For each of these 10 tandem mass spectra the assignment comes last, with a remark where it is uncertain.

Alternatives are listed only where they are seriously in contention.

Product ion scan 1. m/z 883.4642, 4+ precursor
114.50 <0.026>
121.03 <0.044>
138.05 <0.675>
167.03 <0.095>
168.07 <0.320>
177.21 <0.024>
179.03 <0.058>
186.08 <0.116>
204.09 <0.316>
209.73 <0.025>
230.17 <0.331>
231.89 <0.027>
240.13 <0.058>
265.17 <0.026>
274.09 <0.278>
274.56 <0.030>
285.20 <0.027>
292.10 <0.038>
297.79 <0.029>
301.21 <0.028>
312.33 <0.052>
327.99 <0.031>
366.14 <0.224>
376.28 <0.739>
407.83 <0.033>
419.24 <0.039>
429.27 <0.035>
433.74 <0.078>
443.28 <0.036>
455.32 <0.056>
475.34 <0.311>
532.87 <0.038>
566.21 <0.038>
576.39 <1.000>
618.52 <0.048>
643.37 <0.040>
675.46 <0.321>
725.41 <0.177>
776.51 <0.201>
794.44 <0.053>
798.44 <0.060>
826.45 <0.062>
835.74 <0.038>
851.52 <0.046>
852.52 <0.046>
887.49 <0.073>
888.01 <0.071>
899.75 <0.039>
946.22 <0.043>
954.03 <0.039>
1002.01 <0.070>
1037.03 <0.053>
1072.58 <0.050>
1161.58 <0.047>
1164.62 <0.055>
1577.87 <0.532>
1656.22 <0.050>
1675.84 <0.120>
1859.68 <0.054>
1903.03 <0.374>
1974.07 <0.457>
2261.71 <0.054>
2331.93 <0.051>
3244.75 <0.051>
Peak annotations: 376.28: y1+, 475.34: y2+, 576.39: y3+, 675.46: y4+, 776.51: y5+, 301.21: b1+, 429.27: b2+, 725.41: b6+, 1675.84: b12+, 794.44: b7-H3PO4+, 1577.87: b12-H3PO4+, 887.49: b14-H3PO4++, 1903.03: b15-H3PO4+, 1974.07: b16-H3PO4+, 240.13: internal PAA, 455.32: internal PK[TMT6plex], 851.52: internal PK[TMT6plex]PVEA, 230.17: tag ion, 852.52: internal PK[TMT6plex]PVEA M+1
Top hit: [TMT6plex]-AQGPAAS[Phospho]AEEPK[TMT6plex]PVEAPAANSDQTVTVK[TMT6plex]
Conf.: 90%
Molecular formula: C141[13C]12H252N36[15N]3O53P
Error: +0.1 ppm

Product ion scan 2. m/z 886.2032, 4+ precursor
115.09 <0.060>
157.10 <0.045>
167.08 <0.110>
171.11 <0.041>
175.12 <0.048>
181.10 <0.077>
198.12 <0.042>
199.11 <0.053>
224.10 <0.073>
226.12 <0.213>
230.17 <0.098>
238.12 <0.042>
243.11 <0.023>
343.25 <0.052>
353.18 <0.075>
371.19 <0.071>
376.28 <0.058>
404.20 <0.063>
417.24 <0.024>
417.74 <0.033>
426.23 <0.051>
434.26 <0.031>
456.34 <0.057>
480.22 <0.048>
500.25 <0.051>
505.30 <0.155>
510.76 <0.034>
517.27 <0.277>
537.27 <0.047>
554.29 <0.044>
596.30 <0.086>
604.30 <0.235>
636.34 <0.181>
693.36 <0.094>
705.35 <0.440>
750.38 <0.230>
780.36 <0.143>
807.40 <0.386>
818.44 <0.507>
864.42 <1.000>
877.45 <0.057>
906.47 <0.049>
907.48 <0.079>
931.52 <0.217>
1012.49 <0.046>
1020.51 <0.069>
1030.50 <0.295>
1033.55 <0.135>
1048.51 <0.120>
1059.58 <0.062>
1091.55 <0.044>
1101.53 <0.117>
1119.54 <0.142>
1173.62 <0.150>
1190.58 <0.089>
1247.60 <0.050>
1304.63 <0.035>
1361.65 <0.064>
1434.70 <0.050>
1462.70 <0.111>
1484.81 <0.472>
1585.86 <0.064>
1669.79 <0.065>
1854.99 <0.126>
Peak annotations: 175.12: y1+, 517.27: y5+, 604.30: y6+, 705.35: y7+, 353.18: y7++, 818.44: y8+, 931.52: y9+, 1059.58: y10+, 1173.62: y11+, 1484.81: y14+, 1585.86: y15+, 1854.99: y18+, 434.26: b2+, 505.30: b3+, 636.34: b4+, 693.36: b5+, 750.38: b6+, 807.40: b7+, 864.42: b8+, 1048.51: b10+, 1119.54: b11+, 1190.58: b12+, 1247.60: b13+, 1304.63: b14+, 1361.65: b15+, 1462.70: b16+, 500.25: y5-NH3+, 1030.50: b10-H2O+, 1101.53: b11-H2O+, 1669.79: b18-H2O+, 1020.51: a10+, 1091.55: a11+, 1434.70: a16+, 171.11: internal TP-CO, 181.10: internal TP-H2O, 198.12: internal PQ-CO, 199.11: internal TP, 226.12: internal PQ, 243.11: internal NQ, 371.19: internal PTAT, 426.23: internal PTLN, 554.29: internal PTLNQ, 596.30: internal PQPTAT, 230.17: tag ion
Top hit: [TMT6plex]-FGAMGGGGPSAAGGGTPQPTATPTLNQLLTSPSSAR
Conf.: 99%
Molecular formula: C148[13C]4H246N43[15N]O51S
Error: +0.1 ppm

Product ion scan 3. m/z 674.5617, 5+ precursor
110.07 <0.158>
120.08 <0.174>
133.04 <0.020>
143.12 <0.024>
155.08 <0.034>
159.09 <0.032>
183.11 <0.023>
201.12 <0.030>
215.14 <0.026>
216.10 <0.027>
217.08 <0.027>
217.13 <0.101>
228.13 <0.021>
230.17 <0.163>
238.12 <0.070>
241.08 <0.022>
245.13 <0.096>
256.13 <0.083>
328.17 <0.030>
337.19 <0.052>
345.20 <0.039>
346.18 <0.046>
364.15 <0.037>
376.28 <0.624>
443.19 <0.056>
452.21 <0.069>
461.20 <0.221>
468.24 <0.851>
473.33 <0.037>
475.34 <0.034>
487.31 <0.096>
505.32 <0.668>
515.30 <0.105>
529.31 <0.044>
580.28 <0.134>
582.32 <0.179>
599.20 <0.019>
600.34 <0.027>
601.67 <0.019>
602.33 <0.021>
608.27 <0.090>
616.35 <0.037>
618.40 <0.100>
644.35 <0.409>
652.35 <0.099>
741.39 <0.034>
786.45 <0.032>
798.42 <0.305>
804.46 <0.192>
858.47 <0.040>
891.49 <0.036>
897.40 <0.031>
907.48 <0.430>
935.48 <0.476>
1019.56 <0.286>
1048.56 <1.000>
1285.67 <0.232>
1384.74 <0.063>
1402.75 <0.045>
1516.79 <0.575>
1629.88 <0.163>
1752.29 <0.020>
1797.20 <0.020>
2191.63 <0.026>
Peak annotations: 376.28: y1+, 505.32: y2+, 618.40: y3+, 804.46: y5+, 1019.56: y7+, 345.20: b1+, 515.30: b3+, 644.35: b4+, 741.39: b5+, 798.42: b6+, 935.48: b7+, 468.24: b7++, 1048.56: b8+, 652.35: b11++, 1402.75: b12+, 1516.79: b13+, 1629.88: b14+, 786.45: y5-H2O+, 1285.67: b11-H2O+, 1384.74: b12-H2O+, 487.31: a3+, 616.35: a4+, 907.48: a7+, 155.08: internal PG, 183.11: internal TV-H2O, 201.12: internal TV, 216.10: internal SQ, 217.08: internal TD, 217.13: internal PF-CO, 228.13: internal NI, 238.12: internal PGT-H2O, 245.13: internal PF, 256.13: internal PGT, 328.17: internal PFT-H2O, 346.18: internal PFT, 364.15: internal FTD, 461.20: internal PFTD, 582.32: internal PGTVNI, 608.27: internal PFTDF, 110.07: immonium H, 120.08: immonium F, 230.17: tag ion
Top hit: [TMT6plex]-DGIEPGHIPGTVNIPFTDFLSQEGLEK[TMT6plex]
Conf.: 99%
Molecular formula: C147[13C]8H240N34[15N]2O47
Error: +0.5 ppm

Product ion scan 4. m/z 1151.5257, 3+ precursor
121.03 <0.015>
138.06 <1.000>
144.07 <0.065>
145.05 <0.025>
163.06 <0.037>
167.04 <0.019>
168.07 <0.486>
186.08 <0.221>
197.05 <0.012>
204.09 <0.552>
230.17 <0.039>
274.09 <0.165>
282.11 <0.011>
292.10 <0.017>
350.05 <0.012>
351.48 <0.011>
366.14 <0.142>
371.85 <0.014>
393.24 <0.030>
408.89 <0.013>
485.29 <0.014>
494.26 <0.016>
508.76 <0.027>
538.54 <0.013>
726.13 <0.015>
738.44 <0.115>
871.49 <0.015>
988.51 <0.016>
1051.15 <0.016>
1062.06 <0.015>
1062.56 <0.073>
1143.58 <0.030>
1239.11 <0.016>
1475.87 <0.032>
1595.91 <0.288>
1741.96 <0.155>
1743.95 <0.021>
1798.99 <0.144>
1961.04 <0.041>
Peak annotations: 230.17: tag ion
Top hit: [TMT6plex]-S[Phospho]MGSHTTRDSSSLSSC[Carbamidomethyl]TSGILEERSPAFR
Conf.: 10%
Not ruled out: [TMT6plex]-TGT[Phospho]VVALEVDHFSNVGNTQDLS[Phospho]QSIM[Oxidation]ER, probability 10%; [TMT6plex]-TGT[Phospho]VVALEVDHFSNVGNTQDLSQS[Phospho]IM[Oxidation]ER, probability 10%; [TMT6plex]-T[Phospho]GTVVALEVDHFSNVGNTQDLSQS[Phospho]IM[Oxidation]ER, probability 5%

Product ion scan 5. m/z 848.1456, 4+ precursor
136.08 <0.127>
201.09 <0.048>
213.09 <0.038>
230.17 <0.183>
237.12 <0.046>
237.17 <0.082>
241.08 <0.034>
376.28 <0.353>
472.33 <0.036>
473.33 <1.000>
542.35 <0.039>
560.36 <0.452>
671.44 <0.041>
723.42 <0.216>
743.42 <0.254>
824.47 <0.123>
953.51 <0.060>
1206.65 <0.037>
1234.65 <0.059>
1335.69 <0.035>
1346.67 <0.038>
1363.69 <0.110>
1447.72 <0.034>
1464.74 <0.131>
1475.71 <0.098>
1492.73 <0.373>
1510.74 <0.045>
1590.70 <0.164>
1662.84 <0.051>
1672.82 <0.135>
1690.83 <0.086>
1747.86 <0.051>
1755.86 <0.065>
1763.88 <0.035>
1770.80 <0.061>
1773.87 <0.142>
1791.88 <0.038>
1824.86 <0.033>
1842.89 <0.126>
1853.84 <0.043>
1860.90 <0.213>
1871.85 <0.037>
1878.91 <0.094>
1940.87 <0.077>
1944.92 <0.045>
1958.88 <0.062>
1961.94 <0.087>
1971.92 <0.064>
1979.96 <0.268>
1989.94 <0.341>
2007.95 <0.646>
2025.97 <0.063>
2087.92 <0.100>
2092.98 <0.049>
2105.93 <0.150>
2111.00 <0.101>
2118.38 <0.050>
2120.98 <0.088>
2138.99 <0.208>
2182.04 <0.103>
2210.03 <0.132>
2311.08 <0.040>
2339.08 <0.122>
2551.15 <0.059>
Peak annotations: 376.28: y1+, 473.33: y2+, 237.17: y2++, 560.36: y3+, 723.42: y4+, 824.47: y5+, 953.51: y6+, 743.42: b4+, 1590.70: b10+, 2105.93: b15+, 542.35: y3-H2O+, 1234.65: b8-H3PO4+, 1363.69: b9-H3PO4+, 1492.73: b10-H3PO4+, 1690.83: b12-H3PO4+, 1770.80: b12-H2O+, 1791.88: b13-H3PO4+, 1871.85: b13-H2O+, 1878.91: b14-H3PO4+, 1958.88: b14-H2O+, 2007.95: b15-H3PO4+, 2087.92: b15-H2O+, 2138.99: b16-H3PO4+, 2210.03: b17-H3PO4+, 2339.08: b18-H3PO4+, 201.09: internal AE, 136.08: immonium Y, 230.17: tag ion
Top hit: [TMT6plex]-IERDS[Phospho]REHEEPTTSEMAEETYSPK[TMT6plex]
Conf.: 99%
Molecular formula: C133[13C]8H224N35[15N]2O55PS
Error: -0.1 ppm

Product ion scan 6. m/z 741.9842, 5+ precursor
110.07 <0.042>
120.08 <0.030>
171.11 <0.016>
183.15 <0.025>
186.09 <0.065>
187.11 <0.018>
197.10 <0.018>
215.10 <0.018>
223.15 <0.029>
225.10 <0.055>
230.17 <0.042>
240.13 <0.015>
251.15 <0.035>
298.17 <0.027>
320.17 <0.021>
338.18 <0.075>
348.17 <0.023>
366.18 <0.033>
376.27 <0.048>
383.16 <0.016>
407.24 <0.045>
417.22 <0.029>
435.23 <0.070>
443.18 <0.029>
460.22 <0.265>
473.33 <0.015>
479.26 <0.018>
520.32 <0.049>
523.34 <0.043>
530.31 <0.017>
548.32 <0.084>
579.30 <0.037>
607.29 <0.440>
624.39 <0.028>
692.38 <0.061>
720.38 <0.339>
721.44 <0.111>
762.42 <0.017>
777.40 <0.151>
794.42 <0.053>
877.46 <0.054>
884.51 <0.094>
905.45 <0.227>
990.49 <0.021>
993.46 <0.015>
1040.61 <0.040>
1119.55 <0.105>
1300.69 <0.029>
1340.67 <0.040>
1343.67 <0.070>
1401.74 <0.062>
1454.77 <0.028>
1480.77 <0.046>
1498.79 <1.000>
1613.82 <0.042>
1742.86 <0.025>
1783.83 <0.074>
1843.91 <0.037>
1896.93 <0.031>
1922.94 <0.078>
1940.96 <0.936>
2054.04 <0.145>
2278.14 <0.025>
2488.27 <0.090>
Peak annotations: 376.27: y1+, 523.34: y2+, 624.39: y3+, 884.51: y5+, 1040.61: y6+, 1300.69: y8+, 1401.74: y9+, 1498.79: y10+, 1613.82: y11+, 1742.86: y12+, 1843.91: y13+, 1940.96: y14+, 2054.04: y15+, 2278.14: y17+, 2488.27: y19+, 460.22: b2+, 607.29: b3+, 720.38: b4+, 777.40: b5+, 905.45: b6+, 1119.55: b8+, 1480.77: y10-H2O+, 1922.94: y14-H2O+, 579.30: a3+, 692.38: a4+, 877.46: a6+, 171.11: internal LG, 186.09: internal GQ, 187.11: internal VD-CO, 197.10: internal SH-CO, 215.10: internal VD, 223.15: internal HL-CO, 225.10: internal SH, 251.15: internal HL, 298.17: internal PLS, 320.17: internal LSH-H2O, 338.18: internal LSH, 417.22: internal RPY, 435.23: internal PLSH, 443.18: internal PTED, 548.32: internal PLSHL, 110.07: immonium H, 120.08: immonium F, 230.17: tag ion
Top hit: [TMT6plex]-DDFLGQVDVPLSHLPTEDPTMERPYTFK[TMT6plex]
Conf.: 99%
Molecular formula: C162[13C]8H259N37[15N]2O51S
Error: +1.2 ppm

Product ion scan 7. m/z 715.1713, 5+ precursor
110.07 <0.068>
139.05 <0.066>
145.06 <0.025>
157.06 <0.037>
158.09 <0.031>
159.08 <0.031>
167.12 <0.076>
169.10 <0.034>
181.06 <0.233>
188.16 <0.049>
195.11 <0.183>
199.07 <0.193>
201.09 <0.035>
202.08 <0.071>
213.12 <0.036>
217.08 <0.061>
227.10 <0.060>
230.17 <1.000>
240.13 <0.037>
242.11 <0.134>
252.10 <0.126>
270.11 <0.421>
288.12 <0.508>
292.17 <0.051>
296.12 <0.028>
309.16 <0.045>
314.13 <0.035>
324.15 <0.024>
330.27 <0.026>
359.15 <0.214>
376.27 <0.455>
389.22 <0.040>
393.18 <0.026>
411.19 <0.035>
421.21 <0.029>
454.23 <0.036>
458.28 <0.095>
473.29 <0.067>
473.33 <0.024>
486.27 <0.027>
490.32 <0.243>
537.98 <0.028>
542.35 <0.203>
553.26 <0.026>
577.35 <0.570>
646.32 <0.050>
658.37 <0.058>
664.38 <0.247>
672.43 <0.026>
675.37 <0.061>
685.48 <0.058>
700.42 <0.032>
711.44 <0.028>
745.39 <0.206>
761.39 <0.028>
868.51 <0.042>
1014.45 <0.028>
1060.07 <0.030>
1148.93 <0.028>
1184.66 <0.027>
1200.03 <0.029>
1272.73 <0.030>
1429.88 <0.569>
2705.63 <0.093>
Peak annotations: 376.27: y1+, 490.32: y2+, 577.35: y3+, 664.38: y4+, 217.08: b2+, 288.12: b3+, 359.15: b4+, 473.29: y2-NH3+, 761.39: y5-NH3+, 199.07: b2-H2O+, 270.11: b3-H2O+, 145.06: internal SG, 159.08: internal SA, 167.12: internal PP-CO, 169.10: internal AP, 195.11: internal PP, 201.09: internal AE, 202.08: internal SN, 227.10: internal EP, 240.13: internal PAA, 292.17: internal PPP, 296.12: internal PES-H2O, 314.13: internal PES, 324.15: internal EPP, 389.22: internal PPPP, 411.19: internal PPES, 421.21: internal EPPP, 486.27: internal PPPPP, 542.35: internal PSK[TMT6plex], 230.17: tag ion
Top hit: [Acetyl]-SSAAEPPPPPPPESAPSK[TMT6plex]PAASIASGGSNSSNK[TMT6plex]
Conf.: 60%

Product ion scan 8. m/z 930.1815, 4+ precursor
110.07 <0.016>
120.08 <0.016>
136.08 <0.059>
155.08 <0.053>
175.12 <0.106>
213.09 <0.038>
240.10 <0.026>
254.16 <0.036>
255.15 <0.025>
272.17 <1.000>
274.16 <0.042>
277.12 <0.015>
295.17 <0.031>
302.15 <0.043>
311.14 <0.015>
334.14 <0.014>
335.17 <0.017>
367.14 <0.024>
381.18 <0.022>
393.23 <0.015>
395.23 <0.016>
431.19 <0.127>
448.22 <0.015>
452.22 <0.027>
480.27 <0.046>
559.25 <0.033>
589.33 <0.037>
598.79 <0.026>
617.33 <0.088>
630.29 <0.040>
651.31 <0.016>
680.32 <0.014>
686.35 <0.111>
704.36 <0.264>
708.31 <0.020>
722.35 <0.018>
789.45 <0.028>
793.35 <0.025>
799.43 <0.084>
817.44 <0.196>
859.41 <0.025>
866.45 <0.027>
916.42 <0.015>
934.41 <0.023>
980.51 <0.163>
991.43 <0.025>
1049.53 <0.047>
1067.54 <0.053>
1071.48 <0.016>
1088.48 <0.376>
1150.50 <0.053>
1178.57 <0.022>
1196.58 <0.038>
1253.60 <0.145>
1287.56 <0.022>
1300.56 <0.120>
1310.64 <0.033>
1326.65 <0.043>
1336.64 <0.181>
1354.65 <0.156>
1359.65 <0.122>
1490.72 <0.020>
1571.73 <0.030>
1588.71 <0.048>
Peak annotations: 175.12: y1+, 272.17: y2+, 1359.65: y14+, 680.32: y14++, 1571.73: y16+, 393.23: b1+, 480.27: b2+, 617.33: b3+, 704.36: b4+, 817.44: b5+, 980.51: b6+, 1067.54: b7+, 1196.58: b8+, 598.79: b8++, 1253.60: b9+, 1354.65: b10+, 254.16: y2-H2O+, 255.15: y2-NH3+, 686.35: b4-H2O+, 799.43: b5-H2O+, 1049.53: b7-H2O+, 1178.57: b8-H2O+, 1336.64: b10-H2O+, 1490.72: b12-H2O+, 589.33: a3+, 789.45: a5+, 1326.65: a10+, 155.08: internal PG, 213.09: internal PD, 277.12: internal FE, 302.15: internal PGF, 334.14: internal GFE, 367.14: internal HGGD, 381.18: internal PGPE, 431.19: internal PGFE, 452.22: internal PGPEA, 559.25: internal PGFEQ, 630.29: internal PGFEQA, 110.07: immonium H, 120.08: immonium F, 136.08: immonium Y
Top hit: [TMT6plex]-YSHSLYSEGTPGFEQAYPDPGPEAAQAHGGDPR
Conf.: 90%
Molecular formula: C161[13C]4H234N43[15N]O55
Error: -0.0 ppm

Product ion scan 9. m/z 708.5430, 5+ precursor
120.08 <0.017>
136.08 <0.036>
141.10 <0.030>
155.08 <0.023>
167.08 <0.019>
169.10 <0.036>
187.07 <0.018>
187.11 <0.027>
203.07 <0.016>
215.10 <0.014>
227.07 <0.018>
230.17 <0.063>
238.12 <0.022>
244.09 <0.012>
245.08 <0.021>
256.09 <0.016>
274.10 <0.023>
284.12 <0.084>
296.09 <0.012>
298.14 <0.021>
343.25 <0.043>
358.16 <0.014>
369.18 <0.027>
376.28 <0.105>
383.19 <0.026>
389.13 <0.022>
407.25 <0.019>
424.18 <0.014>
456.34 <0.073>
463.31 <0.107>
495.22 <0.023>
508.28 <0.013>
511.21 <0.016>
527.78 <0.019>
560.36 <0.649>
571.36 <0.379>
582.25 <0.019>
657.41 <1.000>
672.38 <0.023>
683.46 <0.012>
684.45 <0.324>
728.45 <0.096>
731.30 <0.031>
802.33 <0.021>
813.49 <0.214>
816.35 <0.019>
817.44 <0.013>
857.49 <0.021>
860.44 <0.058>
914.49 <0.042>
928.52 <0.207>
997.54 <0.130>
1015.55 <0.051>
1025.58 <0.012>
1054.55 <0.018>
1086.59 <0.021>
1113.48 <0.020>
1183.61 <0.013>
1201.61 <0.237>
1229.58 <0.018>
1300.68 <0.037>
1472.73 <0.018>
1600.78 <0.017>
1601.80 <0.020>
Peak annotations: 376.28: y1+, 463.31: y2+, 560.36: y3+, 657.41: y4+, 728.45: y5+, 857.49: y6+, 1025.58: y8+, 343.25: b1+, 456.34: b2+, 571.36: b3+, 684.45: b4+, 813.49: b5+, 928.52: b6+, 1015.55: b7+, 1086.59: b8+, 1201.61: b9+, 1300.68: b10+, 1472.73: b12+, 1600.78: b13+, 997.54: b7-H2O+, 1183.61: b9-H2O+, 141.10: internal PA-CO, 155.08: internal PG, 169.10: internal PA, 187.07: internal AD, 187.11: internal DV-CO, 203.07: internal DS, 215.10: internal DV, 227.07: internal ED-H2O, 244.09: internal DQ, 245.08: internal ED, 256.09: internal DSA-H2O, 274.10: internal DSA, 284.12: internal PGE, 298.14: internal PAE, 358.16: internal DLE, 369.18: internal PAEA, 383.19: internal PGEV, 389.13: internal DSAD, 136.08: immonium Y, 230.17: tag ion
Top hit: [TMT6plex]-LIDLEDSADVGDQPGEVGYSGS[Phospho]PAEAPPSK[TMT6plex]
Conf.: 65%
Not ruled out: [TMT6plex]-LIDLEDSADVGDQPGEVGYS[Phospho]GSPAEAPPSK[TMT6plex], probability 20%; [TMT6plex]-LIDLEDSADVGDQPGEVGY[Phospho]SGSPAEAPPSK[TMT6plex], probability 10%
Same sequence; the site is what is uncertain.

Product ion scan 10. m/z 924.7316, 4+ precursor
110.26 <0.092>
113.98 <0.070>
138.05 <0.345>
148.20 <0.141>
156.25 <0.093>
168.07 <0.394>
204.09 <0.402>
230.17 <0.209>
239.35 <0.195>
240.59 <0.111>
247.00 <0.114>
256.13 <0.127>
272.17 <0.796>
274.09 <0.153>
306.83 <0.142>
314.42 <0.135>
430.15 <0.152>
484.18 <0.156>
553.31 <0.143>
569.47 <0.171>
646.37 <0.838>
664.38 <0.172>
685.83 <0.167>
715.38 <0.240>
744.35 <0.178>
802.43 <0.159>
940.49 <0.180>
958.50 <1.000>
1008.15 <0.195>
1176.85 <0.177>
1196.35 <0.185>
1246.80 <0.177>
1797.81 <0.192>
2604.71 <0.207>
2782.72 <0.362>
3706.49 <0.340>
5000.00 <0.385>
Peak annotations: 272.17: y2+, 744.35: y6+, 715.38: b4+, 958.50: b7+, 646.37: y6-H3PO4+, 940.49: b7-H2O+, 256.13: internal PTG, 230.17: tag ion
Top hit: [TMT6plex]-LEDQAATPTGLGSLTPSAAGSTASLVGVGLPPPT[Phospho]PR
Conf.: 60%

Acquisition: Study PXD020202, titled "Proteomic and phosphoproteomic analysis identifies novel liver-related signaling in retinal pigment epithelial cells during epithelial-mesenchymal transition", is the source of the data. Derived from Homo sapiens. The study examines early signaling and protein abundance changes during epithelial-mesenchymal transition of human induced pluripotent stem cell-derived retinal pigment epithelium monolayers. EMT was induced by enzymatic dissociation or by co-treatment with TGF-beta and TNF-alpha, and the proteome and phosphoproteome were measured at 1 hour and 12 hours. Ten samples were multiplexed with TMT 10-plex. The protease used was trypsin. The peptides were measured on Q Exactive. The software merged each recognised isotope cluster into one peak at charge 1.